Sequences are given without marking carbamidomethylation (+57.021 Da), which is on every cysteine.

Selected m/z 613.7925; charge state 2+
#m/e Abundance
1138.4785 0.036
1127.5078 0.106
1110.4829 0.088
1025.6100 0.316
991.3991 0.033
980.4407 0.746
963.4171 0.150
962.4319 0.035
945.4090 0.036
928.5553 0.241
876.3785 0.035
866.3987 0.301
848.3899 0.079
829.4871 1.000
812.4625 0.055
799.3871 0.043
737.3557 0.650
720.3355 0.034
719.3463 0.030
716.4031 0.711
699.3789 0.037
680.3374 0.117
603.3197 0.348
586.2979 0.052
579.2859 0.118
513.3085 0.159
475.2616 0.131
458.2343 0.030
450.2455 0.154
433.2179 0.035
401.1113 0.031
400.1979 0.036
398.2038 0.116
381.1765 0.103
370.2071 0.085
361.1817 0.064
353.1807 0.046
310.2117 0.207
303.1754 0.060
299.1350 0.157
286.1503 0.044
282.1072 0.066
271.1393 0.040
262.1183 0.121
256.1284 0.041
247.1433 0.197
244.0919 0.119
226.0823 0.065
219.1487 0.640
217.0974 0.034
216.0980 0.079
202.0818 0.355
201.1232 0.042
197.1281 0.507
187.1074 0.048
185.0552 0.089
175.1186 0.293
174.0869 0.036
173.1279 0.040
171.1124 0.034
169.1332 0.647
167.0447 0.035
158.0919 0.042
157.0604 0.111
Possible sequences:
  VFNEGTEFQR: 99%
Modified residues: none | Calculated mass: 1225.5728 Da | Intensity explained: 38% | Backbone bonds with an ion: 9 of 9 | Protein match: Metallo-beta-lactamase family protein (SPO1030, Q5LUM3) | Residues: 124-133 | Organism: Ruegeria pomeroyi | Residues whose order the peaks leave open: none
Annotated peaks: 175.12 [y1] | 303.18 [y2] | 450.25 [y3] | 579.29 [y4] | 680.34 [y5] | 737.36 [y6] | 866.40 [y7] | 980.44 [y8] | 1127.51 [y9] | 247.14 [b2] | 361.18 [b3] | 158.09 [y1-NH3] | 286.15 [y2-NH3] | 433.22 [y3-NH3] | 719.35 [y6-H2O] | 720.34 [y6-NH3] | 848.39 [y7-H2O] | 962.43 [y8-H2O] | 963.42 [y8-NH3] | 1110.48 [y9-NH3] | 219.15 [a2]
Likely interfering peptide: SNPVILQNSVR, charge 2, m/z 613.85; its peaks: 202.08 [b2] | 299.14 [b3] | 398.20 [b4] | 475.26 [y4] | 603.32 [y5] | 716.40 [y6] | 829.49 [y7] | 928.56 [y8] | 1025.61 [y9]

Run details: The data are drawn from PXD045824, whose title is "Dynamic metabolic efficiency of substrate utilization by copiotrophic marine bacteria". The study's record names Alteromonas macleodii and Ruegeria pomeroyi DSS-3. Sample details: strain: DSS-3; material: cells; medium: acetate. The peptides come from proteins digested with trypsin. Instrument for these spectra: Orbitrap Fusion.